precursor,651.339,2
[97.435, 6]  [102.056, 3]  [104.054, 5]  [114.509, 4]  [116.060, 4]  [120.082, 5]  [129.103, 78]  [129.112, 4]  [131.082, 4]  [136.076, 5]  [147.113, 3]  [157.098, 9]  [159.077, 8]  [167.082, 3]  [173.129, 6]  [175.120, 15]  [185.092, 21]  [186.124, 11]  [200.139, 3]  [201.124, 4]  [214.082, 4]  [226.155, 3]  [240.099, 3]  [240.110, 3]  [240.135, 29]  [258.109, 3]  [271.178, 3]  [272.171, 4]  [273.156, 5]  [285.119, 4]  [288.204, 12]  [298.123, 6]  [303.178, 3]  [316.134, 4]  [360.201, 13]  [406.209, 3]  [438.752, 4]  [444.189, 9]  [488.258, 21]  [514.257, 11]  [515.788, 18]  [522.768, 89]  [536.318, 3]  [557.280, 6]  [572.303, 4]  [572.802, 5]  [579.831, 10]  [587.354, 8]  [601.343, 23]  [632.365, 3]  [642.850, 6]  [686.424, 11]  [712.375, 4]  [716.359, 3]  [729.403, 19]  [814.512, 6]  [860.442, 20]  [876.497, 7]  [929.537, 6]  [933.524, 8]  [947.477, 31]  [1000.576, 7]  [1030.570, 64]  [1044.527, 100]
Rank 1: ASVPSMQIQGQR (confident)
Molecular formula: C53H92N18O18S; Theoretical neutral mass: 1300.6558 Da; Share of listed intensity explained: 58%; Cleavages seen: 10 of 11; Source protein: Transcriptional repressor p66 alpha (Gatad2a, Q8CHY6); Organism: Mus musculus; Neutral mass: 1300.663 Da; Order taken from the database: A1-S2
Ion assignments: 175.12 y1 | 303.18 y2 | 360.20 y3 | 488.26 y4 | 601.34 y5 | 729.40 y6 | 860.44 y7 | 947.48 y8 | 1044.53 y9 | 522.77 y9 2+ | 572.30 y10 2+ | 159.08 b2 | 712.38 y6-NH3 | 514.26 y9-NH3 2+ | 240.14 b3-H2O | 131.08 a2 | 157.10 PS-CO internal | 167.08 PS-H2O internal | 185.09 PS internal | 298.12 PSM-H2O internal | 316.13 PSM internal | 444.19 PSMQ internal | 557.28 PSMQI internal | 104.05 immonium M | 129.11 immonium R | 572.80 y10 2+ 13C
Another precursor seems to contribute: GSSAADKVVAEIR/2 at m/z 651.86, with 288.20 y2 | 587.35 y5 | 686.42 y6 | 716.36 b8 | 814.51 y7 | 1000.58 y9

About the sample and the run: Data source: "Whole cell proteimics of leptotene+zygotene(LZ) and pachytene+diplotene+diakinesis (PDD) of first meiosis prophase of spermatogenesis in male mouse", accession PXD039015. The sample under study is from Mus musculus. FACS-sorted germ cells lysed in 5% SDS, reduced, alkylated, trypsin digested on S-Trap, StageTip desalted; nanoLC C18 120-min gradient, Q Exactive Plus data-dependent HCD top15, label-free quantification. Peptides were generated by digestion with trypsin. Instrument: Q Exactive Plus; fragmentation: HCD.